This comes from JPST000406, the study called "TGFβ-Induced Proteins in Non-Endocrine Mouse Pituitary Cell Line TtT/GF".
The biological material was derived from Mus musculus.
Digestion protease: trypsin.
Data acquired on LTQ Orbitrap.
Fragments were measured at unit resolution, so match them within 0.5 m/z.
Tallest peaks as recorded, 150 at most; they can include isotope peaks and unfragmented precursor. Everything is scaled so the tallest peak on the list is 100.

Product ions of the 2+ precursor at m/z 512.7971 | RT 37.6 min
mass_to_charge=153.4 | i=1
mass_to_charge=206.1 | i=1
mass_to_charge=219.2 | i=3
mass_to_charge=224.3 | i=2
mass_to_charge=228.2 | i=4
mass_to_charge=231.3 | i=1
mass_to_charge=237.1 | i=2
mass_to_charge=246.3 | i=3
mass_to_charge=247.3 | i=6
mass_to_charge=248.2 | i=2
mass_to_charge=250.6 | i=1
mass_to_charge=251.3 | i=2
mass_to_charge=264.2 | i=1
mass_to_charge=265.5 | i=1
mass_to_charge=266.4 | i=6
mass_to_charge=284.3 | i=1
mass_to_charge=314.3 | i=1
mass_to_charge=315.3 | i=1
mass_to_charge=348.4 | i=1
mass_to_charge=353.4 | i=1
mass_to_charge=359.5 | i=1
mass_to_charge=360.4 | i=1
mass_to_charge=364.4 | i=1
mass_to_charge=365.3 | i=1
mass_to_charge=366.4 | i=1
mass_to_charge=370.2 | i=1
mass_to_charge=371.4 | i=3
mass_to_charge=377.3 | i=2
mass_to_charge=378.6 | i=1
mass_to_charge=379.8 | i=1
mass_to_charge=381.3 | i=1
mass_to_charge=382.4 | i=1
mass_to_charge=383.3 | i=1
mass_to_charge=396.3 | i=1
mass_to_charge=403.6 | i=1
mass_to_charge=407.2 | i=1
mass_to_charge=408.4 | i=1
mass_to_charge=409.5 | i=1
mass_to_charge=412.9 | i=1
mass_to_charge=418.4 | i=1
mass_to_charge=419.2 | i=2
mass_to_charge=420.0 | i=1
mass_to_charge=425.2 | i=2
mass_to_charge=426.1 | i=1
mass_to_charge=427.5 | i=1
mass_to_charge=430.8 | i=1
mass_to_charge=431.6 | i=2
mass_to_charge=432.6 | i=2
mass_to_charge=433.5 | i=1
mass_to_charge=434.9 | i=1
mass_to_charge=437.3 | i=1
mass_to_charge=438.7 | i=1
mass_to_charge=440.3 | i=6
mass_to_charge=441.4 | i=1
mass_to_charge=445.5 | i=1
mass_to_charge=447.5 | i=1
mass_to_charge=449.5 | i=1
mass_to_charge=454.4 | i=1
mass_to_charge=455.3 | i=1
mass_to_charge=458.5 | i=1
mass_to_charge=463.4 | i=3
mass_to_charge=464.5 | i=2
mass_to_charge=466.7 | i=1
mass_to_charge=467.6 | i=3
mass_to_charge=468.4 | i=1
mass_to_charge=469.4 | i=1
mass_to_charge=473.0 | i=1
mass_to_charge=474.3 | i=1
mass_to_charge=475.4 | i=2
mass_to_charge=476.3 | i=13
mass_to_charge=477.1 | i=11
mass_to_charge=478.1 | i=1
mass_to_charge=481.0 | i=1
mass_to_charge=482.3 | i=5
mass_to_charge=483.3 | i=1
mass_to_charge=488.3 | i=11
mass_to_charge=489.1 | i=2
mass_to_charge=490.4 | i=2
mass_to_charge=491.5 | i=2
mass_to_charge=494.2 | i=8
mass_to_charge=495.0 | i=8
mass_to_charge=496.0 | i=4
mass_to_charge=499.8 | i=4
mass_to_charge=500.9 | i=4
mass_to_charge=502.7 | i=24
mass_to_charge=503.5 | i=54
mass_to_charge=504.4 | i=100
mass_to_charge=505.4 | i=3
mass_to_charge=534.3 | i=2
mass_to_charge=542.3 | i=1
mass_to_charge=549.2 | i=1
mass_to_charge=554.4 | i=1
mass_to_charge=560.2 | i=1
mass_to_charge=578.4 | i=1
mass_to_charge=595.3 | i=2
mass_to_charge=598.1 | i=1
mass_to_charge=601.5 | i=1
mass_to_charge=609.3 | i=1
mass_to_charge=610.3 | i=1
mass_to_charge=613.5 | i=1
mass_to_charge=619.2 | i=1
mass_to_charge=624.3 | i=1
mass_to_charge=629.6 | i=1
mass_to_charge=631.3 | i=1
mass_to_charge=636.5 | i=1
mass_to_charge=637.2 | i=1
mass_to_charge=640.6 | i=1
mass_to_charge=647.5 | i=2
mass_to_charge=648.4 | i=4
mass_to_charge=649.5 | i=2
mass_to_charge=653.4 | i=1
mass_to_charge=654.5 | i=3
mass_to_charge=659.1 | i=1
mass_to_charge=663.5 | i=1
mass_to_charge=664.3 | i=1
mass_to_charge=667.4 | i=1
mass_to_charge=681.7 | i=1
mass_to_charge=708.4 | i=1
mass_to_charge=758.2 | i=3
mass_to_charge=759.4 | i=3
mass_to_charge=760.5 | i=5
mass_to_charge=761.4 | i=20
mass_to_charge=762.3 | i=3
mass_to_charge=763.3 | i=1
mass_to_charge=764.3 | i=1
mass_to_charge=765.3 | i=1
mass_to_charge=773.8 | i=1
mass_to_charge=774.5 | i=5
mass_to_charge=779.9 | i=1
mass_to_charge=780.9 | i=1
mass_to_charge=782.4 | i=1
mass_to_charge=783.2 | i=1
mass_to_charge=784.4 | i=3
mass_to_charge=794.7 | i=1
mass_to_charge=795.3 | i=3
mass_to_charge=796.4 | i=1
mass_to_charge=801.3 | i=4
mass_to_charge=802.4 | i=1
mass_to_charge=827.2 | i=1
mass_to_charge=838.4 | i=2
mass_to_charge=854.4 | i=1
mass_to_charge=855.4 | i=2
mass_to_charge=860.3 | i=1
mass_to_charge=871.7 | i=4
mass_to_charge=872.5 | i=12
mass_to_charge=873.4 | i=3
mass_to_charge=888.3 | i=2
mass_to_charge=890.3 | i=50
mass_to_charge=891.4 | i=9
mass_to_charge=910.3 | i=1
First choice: K(+6.02)ELNYFAK(+6.02) (0.99)
Modified residues: a heavy SILAC label on K1 and a heavy SILAC label on K8
Elemental formula: C36[13C]12H73N11O13
Mass error: +0.4 ppm
Backbone bonds with an ion: 6 of 7
Order not fixed by the main ion series: N4-Y5
Assigned peaks: 247.3 is b2-NH3, 371.4 is y3, 503.5 is p-H2O^2, 648.4 is y5, 649.5 is y5 isotope, 761.4 is y6, 762.3 is y6 isotope, 784.4 is b6-NH3, 801.3 is b6, 802.4 is b6 isotope, 872.5 is b7, 890.3 is y7, 891.4 is y7 isotope